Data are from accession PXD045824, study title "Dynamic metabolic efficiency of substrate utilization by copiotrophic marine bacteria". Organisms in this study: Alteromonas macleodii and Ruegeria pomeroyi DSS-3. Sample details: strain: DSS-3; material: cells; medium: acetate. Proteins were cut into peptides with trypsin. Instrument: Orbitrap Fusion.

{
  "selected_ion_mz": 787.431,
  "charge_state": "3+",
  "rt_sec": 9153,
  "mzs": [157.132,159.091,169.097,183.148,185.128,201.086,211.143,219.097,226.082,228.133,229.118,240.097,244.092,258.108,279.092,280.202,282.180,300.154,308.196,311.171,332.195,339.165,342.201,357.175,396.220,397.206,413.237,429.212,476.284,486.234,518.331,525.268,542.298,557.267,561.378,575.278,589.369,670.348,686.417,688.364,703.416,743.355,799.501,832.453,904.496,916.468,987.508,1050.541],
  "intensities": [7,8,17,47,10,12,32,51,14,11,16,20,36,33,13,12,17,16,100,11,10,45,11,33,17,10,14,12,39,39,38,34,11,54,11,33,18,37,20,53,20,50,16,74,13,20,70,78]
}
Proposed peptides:
#1 EQVFALLDALPLPPLPALNEAE, probability 0.90
Chemical formula: C110H174N24O33
Monoisotopic mass: 2359.2675 Da
Intensity explained: 84%
Bond coverage: 9 of 21
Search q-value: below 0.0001
Protein: PaaX domain protein (SPO0734, Q5LVG8)
Protein positions: 245-266
Precursor neutral mass: 2359.271 Da
Order not fixed by the main ion series: E1-Q2, F4-A5, L7-D8, L10-L12, P13-L15, P16-E20, A21-E22
Fragment matches:
157.132	internal AL-CO
169.097	internal PA
183.148	internal LP-CO
185.128	internal AL
201.086	y2-H2O
211.143	internal LP
219.097	y2
226.082	internal NE-H2O
228.133	internal QV
229.118	internal LD
240.097	b2-H2O
244.092	internal NE
258.108	b2
282.180	internal ALP
300.154	internal LDA
308.196	internal PLP
332.195	internal FAL
339.165	b3-H2O
342.201	internal LLD
357.175	b3
396.220	internal PALN
397.206	internal DALP
413.237	internal ALLD
476.284	internal PPLPA
486.234	b4-H2O
518.331	internal PLPPL
525.268	internal PALNE
557.267	b5-H2O
575.278	b5
589.369	internal PPLPAL
670.348	b6-H2O
688.364	b6
743.355	y7
916.468	b8
987.508	b9
1050.541	y10